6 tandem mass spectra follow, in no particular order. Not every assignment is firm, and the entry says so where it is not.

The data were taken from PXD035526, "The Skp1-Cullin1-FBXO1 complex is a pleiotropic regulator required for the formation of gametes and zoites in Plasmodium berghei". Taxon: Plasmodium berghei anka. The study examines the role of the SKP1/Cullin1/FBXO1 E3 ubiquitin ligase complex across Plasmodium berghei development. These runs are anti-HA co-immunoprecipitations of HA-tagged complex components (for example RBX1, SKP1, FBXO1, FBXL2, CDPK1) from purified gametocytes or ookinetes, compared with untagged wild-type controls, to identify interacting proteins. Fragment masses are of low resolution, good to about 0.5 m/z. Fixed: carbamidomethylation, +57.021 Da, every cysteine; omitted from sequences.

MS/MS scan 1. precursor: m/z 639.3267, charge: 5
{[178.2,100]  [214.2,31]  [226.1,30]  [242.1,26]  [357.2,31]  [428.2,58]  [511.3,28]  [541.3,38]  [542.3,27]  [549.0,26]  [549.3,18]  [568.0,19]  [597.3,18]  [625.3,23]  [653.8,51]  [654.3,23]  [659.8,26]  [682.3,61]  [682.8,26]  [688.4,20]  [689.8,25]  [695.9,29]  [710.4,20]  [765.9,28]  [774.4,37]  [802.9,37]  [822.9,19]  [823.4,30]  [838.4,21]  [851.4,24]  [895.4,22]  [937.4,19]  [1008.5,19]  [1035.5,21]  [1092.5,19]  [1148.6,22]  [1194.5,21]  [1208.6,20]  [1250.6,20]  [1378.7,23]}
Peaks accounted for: no ion series assigned
Best candidate: not identified

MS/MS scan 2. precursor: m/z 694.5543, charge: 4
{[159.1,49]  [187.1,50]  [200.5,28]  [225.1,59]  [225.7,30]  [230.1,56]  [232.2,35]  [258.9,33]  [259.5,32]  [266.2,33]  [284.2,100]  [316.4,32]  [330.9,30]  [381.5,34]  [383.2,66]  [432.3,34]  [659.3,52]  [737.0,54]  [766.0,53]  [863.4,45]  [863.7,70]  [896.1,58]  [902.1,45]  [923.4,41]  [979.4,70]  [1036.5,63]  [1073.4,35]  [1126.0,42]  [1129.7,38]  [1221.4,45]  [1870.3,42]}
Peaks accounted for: no ion series assigned
Best candidate: not identified

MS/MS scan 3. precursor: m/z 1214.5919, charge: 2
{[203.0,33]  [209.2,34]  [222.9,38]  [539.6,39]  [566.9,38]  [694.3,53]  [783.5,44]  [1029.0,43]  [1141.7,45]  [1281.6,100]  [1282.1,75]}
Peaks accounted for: no ion series assigned
Best candidate: unidentified

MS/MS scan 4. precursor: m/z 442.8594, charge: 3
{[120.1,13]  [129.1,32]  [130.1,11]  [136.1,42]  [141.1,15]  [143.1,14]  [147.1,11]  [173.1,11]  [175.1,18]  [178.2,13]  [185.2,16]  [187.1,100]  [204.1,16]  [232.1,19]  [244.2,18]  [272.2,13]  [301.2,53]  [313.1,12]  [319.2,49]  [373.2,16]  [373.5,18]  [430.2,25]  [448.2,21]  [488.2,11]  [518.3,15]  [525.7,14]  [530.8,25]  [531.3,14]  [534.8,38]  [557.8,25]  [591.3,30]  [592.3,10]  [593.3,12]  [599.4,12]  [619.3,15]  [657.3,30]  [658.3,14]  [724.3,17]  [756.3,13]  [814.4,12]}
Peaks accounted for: y1-H2O = 129.1 | y1 = 147.1 | b3^2+ = 187.1 | b2 = 244.2 | y8^3+ = 319.2 | b3 = 373.2
Best candidate: N(deam)KESN(deam)TSIS(ph)HK (prob. 55%) or N(deam)KESN(deam)TS(ph)ISHK (prob. 15%) or N(deam)KESN(deam)T(ph)SISHK (prob. 10%)
These differ only in where the modification sits.

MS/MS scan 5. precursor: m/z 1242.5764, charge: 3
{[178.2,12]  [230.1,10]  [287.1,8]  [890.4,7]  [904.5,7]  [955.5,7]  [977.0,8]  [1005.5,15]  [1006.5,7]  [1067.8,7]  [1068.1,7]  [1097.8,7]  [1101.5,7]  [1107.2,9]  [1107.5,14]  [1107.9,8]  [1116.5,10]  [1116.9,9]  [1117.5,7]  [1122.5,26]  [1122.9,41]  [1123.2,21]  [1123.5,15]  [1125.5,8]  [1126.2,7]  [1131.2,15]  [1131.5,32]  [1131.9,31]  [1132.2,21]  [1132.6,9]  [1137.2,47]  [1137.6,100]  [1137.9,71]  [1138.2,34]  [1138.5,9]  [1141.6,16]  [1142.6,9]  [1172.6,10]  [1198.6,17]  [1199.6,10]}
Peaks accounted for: no ion series assigned
Best candidate: no peptide assigned

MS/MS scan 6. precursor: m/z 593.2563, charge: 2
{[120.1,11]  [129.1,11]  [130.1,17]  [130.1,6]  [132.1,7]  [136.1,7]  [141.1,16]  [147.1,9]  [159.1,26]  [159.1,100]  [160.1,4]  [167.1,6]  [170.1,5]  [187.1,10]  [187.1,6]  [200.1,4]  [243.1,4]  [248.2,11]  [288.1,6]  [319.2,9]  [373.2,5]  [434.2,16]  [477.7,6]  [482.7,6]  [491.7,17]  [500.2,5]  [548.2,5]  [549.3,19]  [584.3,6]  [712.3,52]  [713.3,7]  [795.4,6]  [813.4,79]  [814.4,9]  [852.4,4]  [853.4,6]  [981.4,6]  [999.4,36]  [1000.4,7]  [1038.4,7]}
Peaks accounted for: no ion series assigned
Best candidate: unassigned